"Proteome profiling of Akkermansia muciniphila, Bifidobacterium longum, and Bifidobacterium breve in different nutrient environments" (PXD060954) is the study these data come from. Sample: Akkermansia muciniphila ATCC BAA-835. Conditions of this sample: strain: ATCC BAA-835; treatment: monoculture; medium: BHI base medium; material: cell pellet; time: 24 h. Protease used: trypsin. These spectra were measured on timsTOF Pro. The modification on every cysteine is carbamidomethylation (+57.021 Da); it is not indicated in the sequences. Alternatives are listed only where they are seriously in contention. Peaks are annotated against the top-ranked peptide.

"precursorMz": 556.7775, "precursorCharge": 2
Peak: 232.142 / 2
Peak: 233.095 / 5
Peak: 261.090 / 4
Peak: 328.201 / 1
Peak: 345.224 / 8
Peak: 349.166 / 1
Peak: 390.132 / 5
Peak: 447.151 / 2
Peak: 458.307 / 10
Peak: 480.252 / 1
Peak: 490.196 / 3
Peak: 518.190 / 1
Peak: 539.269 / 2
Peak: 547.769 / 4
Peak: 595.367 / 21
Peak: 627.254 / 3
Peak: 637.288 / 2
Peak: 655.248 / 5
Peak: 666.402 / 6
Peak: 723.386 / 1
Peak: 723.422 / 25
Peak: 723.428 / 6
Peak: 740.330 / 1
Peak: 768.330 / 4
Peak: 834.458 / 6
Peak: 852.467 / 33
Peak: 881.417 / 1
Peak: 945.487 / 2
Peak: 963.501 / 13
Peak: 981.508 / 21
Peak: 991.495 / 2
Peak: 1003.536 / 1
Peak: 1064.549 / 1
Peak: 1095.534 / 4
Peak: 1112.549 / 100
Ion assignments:
y(2)	232.142
y(3)	345.224
y(4)	458.307
y(5)	595.367
y(6)	666.402
y(7)	723.428
y(8)	852.467
y(9)	981.508
b(2)	261.090
b(3)	390.132
b(4)	447.151
b(5)	518.190
b(6)	655.248
b(7)	768.330
b(8)	881.417
y(3)-NH3	328.201
y(8)-H2O	834.458
y(9)-H2O	963.501
a(2)	233.095
a(5)	490.196
a(6)	627.254
precursor-H2O(2+)	547.769
precursor	1112.549
Candidate: MEEGAHLLGR (confident)
Mods: none
Backbone bonds with an ion: 8 of 9
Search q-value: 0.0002
Species: Akkermansia muciniphila
Precursor neutral mass: 1111.540 Da
Termini: one end was not made by the enzyme
Order taken from the database: G9-R10